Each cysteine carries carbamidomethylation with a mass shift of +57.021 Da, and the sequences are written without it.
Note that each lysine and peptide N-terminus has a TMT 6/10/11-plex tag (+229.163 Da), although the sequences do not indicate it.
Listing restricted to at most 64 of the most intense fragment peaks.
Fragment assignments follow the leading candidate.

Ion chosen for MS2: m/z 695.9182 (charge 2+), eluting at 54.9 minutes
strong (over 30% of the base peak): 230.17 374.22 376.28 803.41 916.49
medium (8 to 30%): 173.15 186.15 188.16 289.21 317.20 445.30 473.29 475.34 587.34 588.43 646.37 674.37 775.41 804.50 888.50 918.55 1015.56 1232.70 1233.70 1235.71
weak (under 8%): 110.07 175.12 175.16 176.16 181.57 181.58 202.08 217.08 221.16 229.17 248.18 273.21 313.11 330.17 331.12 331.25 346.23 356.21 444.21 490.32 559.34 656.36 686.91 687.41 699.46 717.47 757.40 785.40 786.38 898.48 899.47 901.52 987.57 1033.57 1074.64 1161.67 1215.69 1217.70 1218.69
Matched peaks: 376.28: y1 +K, 475.34: y2 +V, 588.43: y3 +L, 717.47: y4 +E, 804.50: y5 +S, 918.55: y6 +N, 1074.64: y8 +GV, 317.20: b1 +S, 374.22: b2 +G, 473.29: b3 +V, 587.34: b4 +N, 674.37: b5 +S, 803.41: b6 +E, 916.49: b7 +L, 1015.56: b8 +V, 699.46: y4-H2O, 901.52: y6-NH3, 356.21: b2-H2O, 656.36: b5-H2O, 785.40: b6-H2O, 786.38: b6-NH3, 898.48: b7-H2O, 899.47: b7-NH3, 289.21: a1, 346.23: a2, 445.30: a3, 559.34: a4, 646.37: a5, 775.41: a6, 888.50: a7, 987.57: a8, 686.91: p-H2O^2, 687.41: p-NH3^2, 202.08: internal NS, 217.08: internal SE, 313.11: internal NSE-H2O, 330.17: internal SEL, 331.12: internal NSE, 444.21: internal NSEL, 230.17: tag ion
Sequence: SGVNSELVK, 0.99
Share of listed intensity explained: 82% | Bond coverage: 8 of 8 | Source protein: Protein DEK (Dek, Q7TNV0) | Protein positions: 173-181 | Measured neutral mass: 1389.822 Da

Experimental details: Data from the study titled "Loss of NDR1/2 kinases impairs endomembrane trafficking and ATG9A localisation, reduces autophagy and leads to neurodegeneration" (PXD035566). Organism: Mus musculus. Recorded for this sample: strain: C57BL/6J background; material: hippocampus; time: postnatal day 20; extract: total proteome (phospho-enrichment flow-through), high-pH reversed-phase fraction; tmt mix: 5 control and 5 Ndr1/2 double knockout hippocampi; fraction: high-pH fraction 4. Protein cleavage by trypsin. Note that the data were acquired on Orbitrap Eclipse with HCD fragmentation.